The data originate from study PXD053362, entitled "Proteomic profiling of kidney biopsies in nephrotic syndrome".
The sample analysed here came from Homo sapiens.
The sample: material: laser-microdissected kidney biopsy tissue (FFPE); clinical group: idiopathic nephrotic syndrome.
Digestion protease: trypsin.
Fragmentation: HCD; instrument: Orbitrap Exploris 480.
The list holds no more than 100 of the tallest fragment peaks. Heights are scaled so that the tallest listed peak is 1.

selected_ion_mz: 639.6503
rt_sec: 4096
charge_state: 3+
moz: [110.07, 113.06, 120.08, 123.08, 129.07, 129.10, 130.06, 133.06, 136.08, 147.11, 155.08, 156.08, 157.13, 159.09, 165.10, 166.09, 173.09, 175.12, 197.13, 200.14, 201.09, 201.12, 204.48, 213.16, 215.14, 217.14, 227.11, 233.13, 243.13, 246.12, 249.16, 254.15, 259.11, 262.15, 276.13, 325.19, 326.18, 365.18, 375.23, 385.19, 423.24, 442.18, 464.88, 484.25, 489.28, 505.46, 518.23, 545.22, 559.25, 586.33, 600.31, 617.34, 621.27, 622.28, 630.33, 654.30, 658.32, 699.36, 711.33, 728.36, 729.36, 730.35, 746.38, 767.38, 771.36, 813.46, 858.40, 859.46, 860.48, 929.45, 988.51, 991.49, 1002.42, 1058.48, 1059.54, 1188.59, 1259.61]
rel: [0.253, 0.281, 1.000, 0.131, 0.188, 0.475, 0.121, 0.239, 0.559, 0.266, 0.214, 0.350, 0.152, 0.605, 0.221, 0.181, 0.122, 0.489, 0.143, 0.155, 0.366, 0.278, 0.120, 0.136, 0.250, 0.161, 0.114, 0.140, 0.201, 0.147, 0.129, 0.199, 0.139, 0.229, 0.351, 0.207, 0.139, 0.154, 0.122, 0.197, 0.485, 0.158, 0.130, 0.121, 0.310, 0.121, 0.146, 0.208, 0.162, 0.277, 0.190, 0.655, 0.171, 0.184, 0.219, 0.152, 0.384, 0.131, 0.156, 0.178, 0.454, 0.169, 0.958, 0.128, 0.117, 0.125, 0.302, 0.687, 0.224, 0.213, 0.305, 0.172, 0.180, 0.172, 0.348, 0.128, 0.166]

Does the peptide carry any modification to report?
The answer is no.

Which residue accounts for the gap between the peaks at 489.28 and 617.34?
The match is glutamine (Q): gap 128.06, residue mass 128.06.

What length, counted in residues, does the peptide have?
Residue count: 17.

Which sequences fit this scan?
FQEPGVAEAELEQNLSR, 0.99

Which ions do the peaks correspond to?
120.08	F immonium
155.08	internal PG
173.09	internal AE-CO
175.12	y1
201.09	internal AE
201.12	internal LS
215.14	internal EL-CO
243.13	internal EL
254.15	internal PGV
259.11	b2-NH3
262.15	y2
276.13	b2
325.19	internal PGVA
365.18	y6-NH3^2+
375.23	y3
489.28	y4
559.25	b5
600.31	y5-NH3
617.34	y5
630.33	y11^2+
658.32	b6
699.36	y13-H2O^2+
711.33	b7-H2O
728.36	y6-H2O
729.36	b7
746.38	y6
858.40	b8
859.46	y7
929.45	b9
988.51	y8
1058.48	b10
1059.54	y9
1188.59	y10
1259.61	y11